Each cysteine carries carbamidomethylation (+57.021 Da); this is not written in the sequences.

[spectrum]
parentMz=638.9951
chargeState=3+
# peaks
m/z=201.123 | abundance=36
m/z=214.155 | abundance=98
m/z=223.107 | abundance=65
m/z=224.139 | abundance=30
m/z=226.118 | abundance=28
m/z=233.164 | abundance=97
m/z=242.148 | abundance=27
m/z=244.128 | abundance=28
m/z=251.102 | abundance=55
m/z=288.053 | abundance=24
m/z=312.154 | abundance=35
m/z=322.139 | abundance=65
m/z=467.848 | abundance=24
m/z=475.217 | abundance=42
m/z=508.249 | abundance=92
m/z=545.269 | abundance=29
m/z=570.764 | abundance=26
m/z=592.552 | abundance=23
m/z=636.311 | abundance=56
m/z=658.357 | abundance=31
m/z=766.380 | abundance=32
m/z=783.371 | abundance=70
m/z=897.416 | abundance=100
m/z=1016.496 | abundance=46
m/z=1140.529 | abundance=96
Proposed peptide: QLSYALVDKNFQGFER (prob. 90%)
Modifications: none | Elemental formula: C87H131N23O26 | Calculated monoisotopic mass: 1913.9636 Da | Intensity explained: 80% | Bonds covered: 7 of 15 | Source protein: 2,3-bisphosphoglycerate-independent phosphoglycerate mutase (gpmI, B1XJ47) | Residues: 264-279 | Precursor neutral mass: 1913.963 Da
Explained peaks: 201.12 is internal LS, 214.16 is a2, 223.11 is internal SY-CO, 224.14 is b2-H2O, 226.12 is y3(2+), 242.15 is b2, 244.13 is internal DK, 251.10 is internal SY, 312.15 is b3-NH3, 322.14 is internal SYA, 475.22 is b4-NH3, 508.25 is y4, 545.27 is b5-H2O, 570.76 is y9(2+), 636.31 is y5, 658.36 is b6-H2O, 783.37 is y6, 897.42 is y7, 1140.53 is y9

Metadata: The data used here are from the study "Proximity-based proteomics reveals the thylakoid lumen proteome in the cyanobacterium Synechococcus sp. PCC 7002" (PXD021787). Organisms in this study: Synechococcus sp. and Picosynechococcus sp. PCC 7002. The sample: strain: PCC 7002; material: cells; medium: A+ medium, 37 °C, continuous light; treatment: biotin-phenol 2.5 mM 30 min then H2O2 10 mM 1 min (APEX2 labelling); extract: streptavidin enrichment of biotinylated proteins, on-bead trypsin digest. The protease here was trypsin. MS used: Q Exactive HF-X. These are deconvoluted peaks, so an ion of higher charge, the precursor included, can appear at its 1+ m/z.